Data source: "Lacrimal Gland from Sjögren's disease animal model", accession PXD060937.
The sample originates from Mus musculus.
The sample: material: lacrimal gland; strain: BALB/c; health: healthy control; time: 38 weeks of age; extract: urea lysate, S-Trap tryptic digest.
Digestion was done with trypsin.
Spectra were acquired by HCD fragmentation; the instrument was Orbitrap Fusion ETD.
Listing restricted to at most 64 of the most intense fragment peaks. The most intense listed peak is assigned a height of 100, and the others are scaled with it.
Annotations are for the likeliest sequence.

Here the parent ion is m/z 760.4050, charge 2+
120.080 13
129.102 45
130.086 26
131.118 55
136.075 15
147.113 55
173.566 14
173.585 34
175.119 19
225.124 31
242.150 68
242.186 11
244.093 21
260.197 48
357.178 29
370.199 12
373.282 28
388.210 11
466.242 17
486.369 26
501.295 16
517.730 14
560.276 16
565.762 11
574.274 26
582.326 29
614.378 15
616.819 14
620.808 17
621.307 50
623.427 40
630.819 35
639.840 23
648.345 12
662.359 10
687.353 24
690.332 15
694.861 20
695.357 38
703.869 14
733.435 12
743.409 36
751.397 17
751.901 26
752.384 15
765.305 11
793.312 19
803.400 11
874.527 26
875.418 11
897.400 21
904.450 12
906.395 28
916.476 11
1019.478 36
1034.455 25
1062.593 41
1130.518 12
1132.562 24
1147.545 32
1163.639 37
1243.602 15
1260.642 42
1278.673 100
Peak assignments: 1278.67 -> y11+ | 242.15 -> b2+ | 147.11 -> y1+ | 260.20 -> y2+ | 129.10 -> y1-H2O+ | 1260.64 -> y11-H2O+ | 1062.59 -> y9+ | 623.43 -> y5+ | 695.36 -> y12-NH3++ | 1163.64 -> y10+ | 630.82 -> b11++ | 1147.55 -> b10+ | 225.12 -> b2-NH3+ | 582.33 -> y10++ | 357.18 -> b3+ | 373.28 -> y3+ | 486.37 -> y4+ | 751.90 -> p-NH3++ | 574.27 -> b10++ | 874.53 -> y7+ | 130.09 -> y1-NH3+ | 1034.46 -> b9+ | 687.35 -> b12++ | 639.84 -> y11++ | 244.09 -> int. QD | 897.40 -> b8+ | 694.86 -> y12-H2O++ | 751.40 -> p-H2O++ | 501.30 -> int. HHLL | 1243.60 -> b11-NH3+ | 517.73 -> b9++ | 703.87 -> y12++ | 1130.52 -> b10-NH3+ | 388.21 -> int. HHL | 565.76 -> b10-NH3++ | 242.19 -> y2-H2O+
Call: LQDTGMNHHLLLK, confident
Elemental formula: C66H110N20O19S | Monoisotopic mass: 1518.7977 Da | Precursor error: -1.5 ppm | Explained intensity: 66% | Cleavage: one end was not made by the enzyme